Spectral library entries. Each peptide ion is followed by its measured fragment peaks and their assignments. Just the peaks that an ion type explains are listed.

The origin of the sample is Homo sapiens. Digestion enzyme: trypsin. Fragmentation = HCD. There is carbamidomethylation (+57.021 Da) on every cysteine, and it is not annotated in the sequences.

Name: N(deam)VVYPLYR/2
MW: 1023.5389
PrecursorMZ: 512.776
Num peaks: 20
136.0753 161 immonium Y
175.1184 162 y1
183.1493 16 int. PL-CO
187.1074 873 a2
211.1438 27 int. PL
215.1024 719 b2
235.1441 151 int. VY-CO
263.1395 26 int. VY
274.6629 187 y4++
314.1699 201 b3
321.1551 39 y2-NH3
338.1828 28 y2
356.1913 20 y5++
374.2066 25 int. YPL
451.2659 30 y3
531.2910 121 y4-NH3
548.3179 999 y4
694.3591 38 y5-NH3
711.3810 999 y5
810.4484 898 y6
How sure: 99%